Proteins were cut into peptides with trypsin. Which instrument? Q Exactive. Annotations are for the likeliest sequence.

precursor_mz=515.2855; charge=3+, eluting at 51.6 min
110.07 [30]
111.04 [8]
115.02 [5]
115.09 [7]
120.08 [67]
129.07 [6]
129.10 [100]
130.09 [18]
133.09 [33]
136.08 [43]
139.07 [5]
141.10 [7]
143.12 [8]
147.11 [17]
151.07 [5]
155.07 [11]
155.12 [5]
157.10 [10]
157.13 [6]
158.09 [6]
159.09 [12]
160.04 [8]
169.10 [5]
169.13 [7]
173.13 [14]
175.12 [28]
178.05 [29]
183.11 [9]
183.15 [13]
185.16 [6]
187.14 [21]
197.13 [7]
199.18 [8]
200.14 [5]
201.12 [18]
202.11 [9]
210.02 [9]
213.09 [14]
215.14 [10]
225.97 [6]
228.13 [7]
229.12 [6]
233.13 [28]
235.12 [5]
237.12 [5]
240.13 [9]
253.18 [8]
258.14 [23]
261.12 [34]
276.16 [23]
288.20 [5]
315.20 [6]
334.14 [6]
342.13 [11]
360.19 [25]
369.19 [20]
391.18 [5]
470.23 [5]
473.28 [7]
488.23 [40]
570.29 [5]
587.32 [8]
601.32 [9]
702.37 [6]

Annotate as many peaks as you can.
y1 +K 147.11, y2 +E 276.16, y3 +D 391.18, y4 +P 488.23, y5 +L 601.32, y6 +T 702.37, b2 +GV 157.10, y1-NH3 130.09, y2-H2O 258.14, y4-H2O 470.23, a2 129.10, internal PDE 342.13, internal VPY 360.19, internal PYVIN 587.32, imm. Y 136.08

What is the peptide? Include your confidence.
GVPYVINVTLPDEK
Probability correct: 99%

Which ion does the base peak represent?
What appears at m/z 129.10 is a2, namely the first 2 residues (GV), charge 1+, minus CO.

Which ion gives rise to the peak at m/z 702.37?
m/z 702.37 is y6: the last 6 residues (TLPDEK), charge 1+.

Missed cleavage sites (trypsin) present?
Zero missed sites.